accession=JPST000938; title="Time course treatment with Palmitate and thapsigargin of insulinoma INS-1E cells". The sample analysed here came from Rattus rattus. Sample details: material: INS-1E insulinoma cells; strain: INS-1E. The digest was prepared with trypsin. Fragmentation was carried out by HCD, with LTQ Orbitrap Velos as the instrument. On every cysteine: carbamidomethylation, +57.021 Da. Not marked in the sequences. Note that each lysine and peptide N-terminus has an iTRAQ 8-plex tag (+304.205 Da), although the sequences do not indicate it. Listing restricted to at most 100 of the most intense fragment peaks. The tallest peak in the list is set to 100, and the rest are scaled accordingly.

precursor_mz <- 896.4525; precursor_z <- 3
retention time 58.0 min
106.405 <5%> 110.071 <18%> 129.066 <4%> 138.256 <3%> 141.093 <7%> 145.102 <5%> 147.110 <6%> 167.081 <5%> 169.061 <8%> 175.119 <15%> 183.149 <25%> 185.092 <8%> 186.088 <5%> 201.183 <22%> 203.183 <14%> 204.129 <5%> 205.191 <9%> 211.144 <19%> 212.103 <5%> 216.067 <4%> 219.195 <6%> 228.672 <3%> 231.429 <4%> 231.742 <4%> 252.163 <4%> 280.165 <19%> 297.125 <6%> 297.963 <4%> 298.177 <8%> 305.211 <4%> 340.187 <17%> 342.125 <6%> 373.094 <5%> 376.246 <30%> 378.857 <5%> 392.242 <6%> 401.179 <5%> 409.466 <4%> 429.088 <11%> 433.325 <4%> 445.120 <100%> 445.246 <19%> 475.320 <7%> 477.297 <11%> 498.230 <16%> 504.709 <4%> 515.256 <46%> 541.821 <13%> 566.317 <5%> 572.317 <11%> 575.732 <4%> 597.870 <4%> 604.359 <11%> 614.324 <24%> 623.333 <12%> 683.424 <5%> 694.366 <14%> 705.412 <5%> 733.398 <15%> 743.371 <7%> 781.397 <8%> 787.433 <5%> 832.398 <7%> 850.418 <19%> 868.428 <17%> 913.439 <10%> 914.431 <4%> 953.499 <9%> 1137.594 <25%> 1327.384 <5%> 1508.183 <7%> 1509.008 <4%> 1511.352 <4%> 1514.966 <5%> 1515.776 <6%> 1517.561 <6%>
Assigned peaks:
y1: 175.119
y4: 515.256
y5: 614.324
y6: 743.371
y8: 953.499
y10: 1137.594
b1: 392.242
b3: 566.317
b4: 623.333
b5: 694.366
b6: 781.397
b7: 868.428
y3-NH3: 401.179
y4-NH3: 498.230
b7-H2O: 850.418
int SPL-H2O: 280.165
int SPL: 298.177
int PLE: 340.187
intact tag: 305.211
Peptide candidates:
  SSSGASSPLSAEGQPSPLEVPNER - very high, 99%
Molecular formula: C105[13C]7H183N32[15N]O43
Theoretical neutral mass: 2686.3353 Da
Intensity explained: 34%
Bonds covered: 12 of 23
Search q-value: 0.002
Neutral mass: 2686.336 Da